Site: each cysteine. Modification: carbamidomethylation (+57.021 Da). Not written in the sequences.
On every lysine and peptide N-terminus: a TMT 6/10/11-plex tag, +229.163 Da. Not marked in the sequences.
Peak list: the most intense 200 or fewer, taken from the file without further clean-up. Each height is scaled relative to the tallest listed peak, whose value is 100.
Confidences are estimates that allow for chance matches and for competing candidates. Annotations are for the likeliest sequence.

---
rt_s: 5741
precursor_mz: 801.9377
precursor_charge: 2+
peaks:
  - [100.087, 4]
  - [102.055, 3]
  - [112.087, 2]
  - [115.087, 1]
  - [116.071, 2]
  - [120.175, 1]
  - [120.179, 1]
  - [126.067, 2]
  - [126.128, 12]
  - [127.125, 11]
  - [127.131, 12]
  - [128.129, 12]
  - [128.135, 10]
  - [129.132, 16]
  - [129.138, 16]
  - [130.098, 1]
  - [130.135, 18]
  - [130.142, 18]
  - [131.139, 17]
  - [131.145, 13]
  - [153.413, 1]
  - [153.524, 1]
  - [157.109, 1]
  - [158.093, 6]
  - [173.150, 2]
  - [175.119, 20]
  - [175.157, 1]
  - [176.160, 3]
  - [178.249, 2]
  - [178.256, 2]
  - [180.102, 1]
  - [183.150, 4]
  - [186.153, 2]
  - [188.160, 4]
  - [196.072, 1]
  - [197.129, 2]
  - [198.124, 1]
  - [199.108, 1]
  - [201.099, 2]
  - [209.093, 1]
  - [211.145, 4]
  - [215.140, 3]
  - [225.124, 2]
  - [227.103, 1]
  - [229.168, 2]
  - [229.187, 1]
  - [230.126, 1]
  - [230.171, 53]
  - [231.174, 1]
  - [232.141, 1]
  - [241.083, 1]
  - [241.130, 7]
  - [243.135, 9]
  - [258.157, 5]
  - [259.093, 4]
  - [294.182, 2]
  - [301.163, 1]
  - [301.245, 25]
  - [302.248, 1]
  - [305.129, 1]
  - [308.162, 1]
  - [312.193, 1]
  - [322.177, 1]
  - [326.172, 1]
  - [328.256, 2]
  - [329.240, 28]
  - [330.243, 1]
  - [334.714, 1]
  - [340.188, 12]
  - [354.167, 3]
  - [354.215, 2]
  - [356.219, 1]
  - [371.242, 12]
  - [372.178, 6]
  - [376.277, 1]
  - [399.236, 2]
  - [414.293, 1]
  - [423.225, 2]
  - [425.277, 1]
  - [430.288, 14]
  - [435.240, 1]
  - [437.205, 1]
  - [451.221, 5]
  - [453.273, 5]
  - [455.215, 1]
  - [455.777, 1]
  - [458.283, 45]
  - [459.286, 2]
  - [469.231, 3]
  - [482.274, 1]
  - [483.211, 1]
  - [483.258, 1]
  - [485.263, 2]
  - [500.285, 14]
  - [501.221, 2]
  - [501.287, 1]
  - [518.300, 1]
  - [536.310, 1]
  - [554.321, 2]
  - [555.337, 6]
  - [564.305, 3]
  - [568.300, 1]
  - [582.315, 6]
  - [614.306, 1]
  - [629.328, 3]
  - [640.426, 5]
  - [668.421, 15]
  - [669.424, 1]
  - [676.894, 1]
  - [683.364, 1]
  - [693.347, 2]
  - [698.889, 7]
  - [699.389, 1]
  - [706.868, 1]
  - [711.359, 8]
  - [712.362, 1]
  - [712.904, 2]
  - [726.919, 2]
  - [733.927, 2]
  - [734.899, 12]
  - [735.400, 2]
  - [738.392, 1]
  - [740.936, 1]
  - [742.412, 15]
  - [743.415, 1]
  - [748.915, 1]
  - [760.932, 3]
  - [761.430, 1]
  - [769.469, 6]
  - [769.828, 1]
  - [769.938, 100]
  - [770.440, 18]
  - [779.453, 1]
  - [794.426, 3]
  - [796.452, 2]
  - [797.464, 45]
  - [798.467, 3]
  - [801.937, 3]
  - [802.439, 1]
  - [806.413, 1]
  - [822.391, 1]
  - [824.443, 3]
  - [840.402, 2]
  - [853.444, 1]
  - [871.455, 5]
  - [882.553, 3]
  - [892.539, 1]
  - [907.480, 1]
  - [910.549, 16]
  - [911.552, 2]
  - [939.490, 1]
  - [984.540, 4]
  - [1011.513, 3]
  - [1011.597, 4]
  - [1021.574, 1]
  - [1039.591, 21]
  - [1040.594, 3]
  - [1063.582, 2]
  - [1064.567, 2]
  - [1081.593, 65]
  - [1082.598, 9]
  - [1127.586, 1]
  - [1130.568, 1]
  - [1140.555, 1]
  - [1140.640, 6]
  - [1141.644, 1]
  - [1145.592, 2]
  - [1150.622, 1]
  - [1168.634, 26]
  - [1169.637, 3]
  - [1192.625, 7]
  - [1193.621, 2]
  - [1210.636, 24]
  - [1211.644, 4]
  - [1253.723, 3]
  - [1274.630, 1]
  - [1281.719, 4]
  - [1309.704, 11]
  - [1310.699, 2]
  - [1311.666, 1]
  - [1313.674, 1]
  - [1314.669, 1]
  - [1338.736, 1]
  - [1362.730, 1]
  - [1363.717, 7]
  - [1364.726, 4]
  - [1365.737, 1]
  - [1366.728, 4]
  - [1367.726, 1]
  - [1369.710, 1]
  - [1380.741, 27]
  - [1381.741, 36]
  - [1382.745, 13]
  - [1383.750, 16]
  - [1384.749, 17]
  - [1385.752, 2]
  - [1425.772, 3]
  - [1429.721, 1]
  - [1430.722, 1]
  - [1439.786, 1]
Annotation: y1 at 175.119, y3 at 435.240, y6 at 806.413, y9 at 1145.592, y10 at 1274.630, b1 at 329.240, b2 at 458.283, b3 at 555.337, b4 at 668.421, b5 at 797.464, b6 at 910.549, b7 at 1039.591, b8 at 1168.634, b9 at 1281.719, y1-H2O at 157.109, y1-NH3 at 158.093, y2-CH4SO at 258.157, y2-NH3 at 305.129, y3-CH4SO at 371.242, y4-CH4SO at 500.285, y5-CH4SO at 629.328, y6-CH4SO at 742.412, y7-CH4SO at 871.455, y8-CH4SO at 984.540, y9-CH4SO at 1081.593, y9-H2O at 1127.586, y10-CH4SO at 1210.636, b5-H2O at 779.453, b6-H2O at 892.539, b7-H2O at 1021.574, b8-H2O at 1150.622, a1 at 301.245, a2 at 430.288, a4 at 640.426, a5 at 769.469, a6 at 882.553, a7 at 1011.597, a8 at 1140.640, a9 at 1253.723, prec-CH4SO++ at 769.938, prec++ at 801.937, int(EPL-H2O) at 322.177, int(EPL) at 340.188, int(ELE-H2O) at 354.167, int(LEL) at 356.219, int(ELE) at 372.178, int(PLEL) at 453.273, int(EPLE) at 469.231, int(LELE) at 485.263, int(ELEE) at 501.221, int(PLELE) at 582.315, int(PLELEE) at 711.359, imm E at 102.055, imm R-NH3 at 112.087, tag ion at 230.171, reporter ion at 126.128, reporter ion at 127.125, reporter ion at 127.131, reporter ion at 128.129, reporter ion at 128.135, reporter ion at 129.132, reporter ion at 129.138, reporter ion at 130.135, reporter ion at 130.142, reporter ion at 131.139, reporter ion at 131.145, tag ion isotope at 231.174, a1 isotope at 302.248, b1 isotope at 330.243, b2 isotope at 459.286, y4-CH4SO isotope at 501.287, b4 isotope at 669.424, int(PLELEE) isotope at 712.362, y6-CH4SO isotope at 743.415, prec-CH4SO++ isotope at 770.440, b5 isotope at 798.467, prec++ isotope at 802.439, b6 isotope at 911.552, b7 isotope at 1040.594, y9-CH4SO isotope at 1082.598, a8 isotope at 1141.644, b8 isotope at 1169.637, y10-CH4SO isotope at 1211.644
Suggested sequence: VEPLELEELM(ox)R
Est. probability: 0.99
Theoretical neutral mass: 1601.8537 Da
Mass error: +4.4 ppm
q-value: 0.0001
Source protein: phosphoribosylaminoimidazolesuccinocarboxamide synthase (Dhaf_0799, B8FWX6)
Protein positions: 216-226
Organism: Desulfitobacterium hafniense
Observed mass: 1601.861 Da

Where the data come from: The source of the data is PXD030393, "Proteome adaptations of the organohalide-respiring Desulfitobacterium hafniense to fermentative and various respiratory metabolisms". Sample species: Desulfitobacterium hafniense DCB-2. Experimental condition: strain: DCB-2; material: cells; extract: OFF-Gel peptide fraction; fraction: 01. Cleaved with trypsin. The instrument in this experiment was Orbitrap Fusion Lumos; ions were fragmented by HCD.